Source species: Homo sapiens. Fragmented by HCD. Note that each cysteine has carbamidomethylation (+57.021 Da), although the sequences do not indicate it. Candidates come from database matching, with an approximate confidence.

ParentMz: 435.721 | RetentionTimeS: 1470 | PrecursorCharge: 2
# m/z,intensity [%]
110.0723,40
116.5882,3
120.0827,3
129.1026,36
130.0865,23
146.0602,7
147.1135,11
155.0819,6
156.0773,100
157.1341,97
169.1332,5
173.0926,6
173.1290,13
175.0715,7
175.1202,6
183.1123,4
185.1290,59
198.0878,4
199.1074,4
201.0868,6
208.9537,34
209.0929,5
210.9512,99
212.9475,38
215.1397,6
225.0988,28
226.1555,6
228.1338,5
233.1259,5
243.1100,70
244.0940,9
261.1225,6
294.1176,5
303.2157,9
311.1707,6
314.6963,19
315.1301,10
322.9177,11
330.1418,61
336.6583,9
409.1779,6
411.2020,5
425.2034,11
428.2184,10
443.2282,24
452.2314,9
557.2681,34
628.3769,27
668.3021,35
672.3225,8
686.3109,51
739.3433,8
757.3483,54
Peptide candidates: {"IAENLSSH": "confident"}
Monoisotopic mass: 869.4243 Da
Explained intensity: 61%
Protein's organism: Homo sapiens
Measured neutral mass: 869.427 Da
Residues whose order the peaks leave open: none
Fragment ions: 110.07 Imm-H; 156.08 y1; 157.13 a2; 173.09 int. AE-CO; 175.07 int. SS; 185.13 b2; 201.09 int. AE; 225.10 y2-H2O; 228.13 int. NL; 243.11 y2; 244.09 int. EN; 315.13 int. AEN; 330.14 y3; 428.22 b4; 443.23 y4; 557.27 y5; 668.30 y6-H2O; 686.31 y6; 739.34 y7-H2O; 757.35 y7